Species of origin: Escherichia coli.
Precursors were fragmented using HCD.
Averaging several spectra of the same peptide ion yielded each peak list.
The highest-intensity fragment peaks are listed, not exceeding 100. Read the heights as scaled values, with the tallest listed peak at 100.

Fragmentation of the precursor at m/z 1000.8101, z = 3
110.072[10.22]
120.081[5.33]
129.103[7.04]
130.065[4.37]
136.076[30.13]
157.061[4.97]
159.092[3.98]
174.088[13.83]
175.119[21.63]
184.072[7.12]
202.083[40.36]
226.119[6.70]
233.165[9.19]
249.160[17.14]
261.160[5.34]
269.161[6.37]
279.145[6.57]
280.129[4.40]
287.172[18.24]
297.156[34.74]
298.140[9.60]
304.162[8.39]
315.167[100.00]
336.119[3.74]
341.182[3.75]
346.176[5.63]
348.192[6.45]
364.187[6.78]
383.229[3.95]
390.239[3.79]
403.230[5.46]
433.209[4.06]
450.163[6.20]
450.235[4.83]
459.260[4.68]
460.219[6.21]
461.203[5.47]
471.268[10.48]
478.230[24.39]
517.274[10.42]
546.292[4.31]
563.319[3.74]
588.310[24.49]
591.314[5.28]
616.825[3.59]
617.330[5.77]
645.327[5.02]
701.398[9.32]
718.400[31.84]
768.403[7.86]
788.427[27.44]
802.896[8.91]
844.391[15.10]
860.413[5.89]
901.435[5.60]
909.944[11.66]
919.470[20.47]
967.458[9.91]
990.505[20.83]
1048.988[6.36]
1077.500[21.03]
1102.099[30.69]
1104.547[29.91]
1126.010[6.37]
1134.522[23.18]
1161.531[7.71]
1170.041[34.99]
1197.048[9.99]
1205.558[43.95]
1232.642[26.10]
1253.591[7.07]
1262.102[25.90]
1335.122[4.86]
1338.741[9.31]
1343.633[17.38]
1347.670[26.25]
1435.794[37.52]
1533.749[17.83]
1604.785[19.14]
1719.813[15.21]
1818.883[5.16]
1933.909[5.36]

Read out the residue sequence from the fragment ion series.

The precursor appears at m/z 1000.8101 with charge 3+; its neutral mass is 2999.408 Da.

Starting from water plus a proton (19.018), the y series reads from the C-terminus:
y1 175.119: +156.101 = R
y2 304.162: +129.043 = E
y3 403.230: +99.068 = V
y4 517.274: +114.044 = N
y5 588.310: +71.036 = A
y6 701.398: +113.088 = L/I
y7 788.427: +87.029 = S
y8 919.470: +131.043 = M
y9 990.505: +71.035 = A
y10 1104.547: +114.042 = N
y11 1232.642: +128.095 = K
y12 1347.670: +115.028 = D
y13 1533.749: +186.079 = W
y14 1604.785: +71.036 = A
y15 1719.813: +115.028 = D
y16 1818.883: +99.070 = V
y17 1933.909: +115.026 = D
From the final y ion to the whole peptide (MH+): 1066.51 = a stretch of undetermined residues

b series from the N-terminal end, starting value H+ (1.007):
b2 202.083: +201.076 = possibly N + S
b3 315.167: +113.084 = L/I
b4 478.230: +163.063 = Y
b5 591.314: +113.084 = L/I

Across the two ladders, b 591.314 to the complement of y 1933.909: 476.20 = a stretch of undetermined residues

What the steps support is (201.076 Da)LYL(476.20 Da)DVDAWDKNAMSLANVER; they leave the rest open. Read L as L or I.

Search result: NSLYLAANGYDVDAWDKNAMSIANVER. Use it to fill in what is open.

201.076: NS, 201.075 by calculation
476.20: AANGY, 476.202 by calculation
Total: 2999.408 Da calculated, 2999.408 Da from the precursor.

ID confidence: 99%
Peak labels: 136.076 is Y immonium, 159.092 is W immonium, 174.088 is a2, 175.119 is y1, 184.072 is b2-H2O, 202.083 is b2, 287.172 is a3, 297.156 is b3-H2O, 298.140 is b3-NH3, 304.162 is y2, 315.167 is b3, 336.119 is internal-GYD, 346.176 is internal-SLY-H2O, 348.192 is internal-YLA, 364.187 is internal-SLY, 390.239 is internal-LYL, 403.230 is y3, 450.163 is internal-NGYD, 450.235 is a4, 461.203 is b4-NH3, 478.230 is b4, 517.274 is y4, 563.319 is a5, 588.310 is y5, 591.314 is b5, 616.825 is y11++, 645.327 is b6-NH3, 701.398 is y6, 788.427 is y7, 802.896 is y14++, 860.413 is y15++, 909.944 is y16++, 919.470 is y8, 967.458 is y17++, 990.505 is y9, 1048.988 is y18++, 1077.500 is y19++, 1104.547 is y10, 1126.010 is y20-NH3++, 1134.522 is y20++, 1161.531 is y21-NH3++, 1170.041 is y21++, 1197.048 is y22-NH3++, 1205.558 is y22++, 1232.642 is y11, 1253.591 is y23-NH3++, 1262.102 is y23++, 1335.122 is y24-NH3++, 1343.633 is y24++, 1347.670 is y12, 1533.749 is y13, 1604.785 is y14, 1719.813 is y15, 1818.883 is y16, 1933.909 is y17